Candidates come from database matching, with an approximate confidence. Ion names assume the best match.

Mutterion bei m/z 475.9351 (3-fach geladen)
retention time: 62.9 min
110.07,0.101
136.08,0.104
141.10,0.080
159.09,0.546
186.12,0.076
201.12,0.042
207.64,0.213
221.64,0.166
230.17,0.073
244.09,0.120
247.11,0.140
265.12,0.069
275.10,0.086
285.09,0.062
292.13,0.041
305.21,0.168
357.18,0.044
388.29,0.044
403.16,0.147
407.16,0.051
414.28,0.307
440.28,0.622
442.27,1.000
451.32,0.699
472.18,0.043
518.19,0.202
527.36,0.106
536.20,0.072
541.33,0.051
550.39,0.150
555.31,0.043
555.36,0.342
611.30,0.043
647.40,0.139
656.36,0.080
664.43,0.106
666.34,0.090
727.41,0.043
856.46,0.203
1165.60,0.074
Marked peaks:
451.32,y1
550.39,y2
664.43,y3
536.20,b4
647.40,y3-NH3
275.10,b2-H2O
403.16,b3-H2O
518.19,b4-H2O
265.12,a2
357.18,int QDL
407.16,int YQD
136.08,imm. Y
305.21,cleaved tag
Plausible peptides:
1. EYQDLLNVK(tmtpro): 0.99
PTMs: a TMTpro tag on K9 | Precursor mass error: -0.1 ppm | Explained intensity: 30% | Bonds covered: 4 of 8 | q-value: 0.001 | Residues whose order the peaks leave open: E1-D4

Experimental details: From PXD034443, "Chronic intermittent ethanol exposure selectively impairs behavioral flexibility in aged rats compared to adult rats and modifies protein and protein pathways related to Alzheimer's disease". Sample origin: Rattus norvegicus. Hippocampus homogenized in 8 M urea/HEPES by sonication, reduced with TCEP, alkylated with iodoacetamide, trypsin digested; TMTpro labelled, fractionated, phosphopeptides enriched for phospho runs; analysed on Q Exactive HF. Sample details: material: hippocampus; time: young adult (8 weeks old at start); tmt mix: ethanol gavage and water gavage rats; fraction: 18. Proteolysis was carried out with trypsin. Acquisition instrument: Q Exactive HF.